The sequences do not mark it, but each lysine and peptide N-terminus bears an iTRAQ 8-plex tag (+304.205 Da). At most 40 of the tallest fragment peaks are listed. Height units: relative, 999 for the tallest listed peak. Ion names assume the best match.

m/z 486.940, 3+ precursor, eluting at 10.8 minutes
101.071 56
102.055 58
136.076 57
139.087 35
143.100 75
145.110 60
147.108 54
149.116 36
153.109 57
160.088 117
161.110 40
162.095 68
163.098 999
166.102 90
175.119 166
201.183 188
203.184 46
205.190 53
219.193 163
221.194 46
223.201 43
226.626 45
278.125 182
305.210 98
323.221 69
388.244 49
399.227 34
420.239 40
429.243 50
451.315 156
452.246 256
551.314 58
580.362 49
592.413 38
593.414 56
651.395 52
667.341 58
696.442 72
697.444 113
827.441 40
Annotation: 452.25 b(1) | 451.32 y(1) | 305.21 tag ion | 102.06 immonium E | 551.31 b(2) | 101.07 immonium Q | 651.40 y(3) | 580.36 y(2)
Interpretation: M[Oxidation]VQEAEK
Probability correct: 0.90
Runners-up: none close
Elemental formula: C48[13C]14H107N15[15N]2O20S; Theoretical neutral mass: 1457.8009 Da; Matched intensity: 19%; Bonds covered: 5 of 6; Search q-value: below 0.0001; Neutral mass: 1457.798 Da; Order not fixed by the main ion series: Q3-E4

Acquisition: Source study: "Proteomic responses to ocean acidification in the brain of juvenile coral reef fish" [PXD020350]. Sample origin: Acanthochromis polyacanthus. The sample was digested using trypsin. The instrument in this experiment was Q Exactive HF.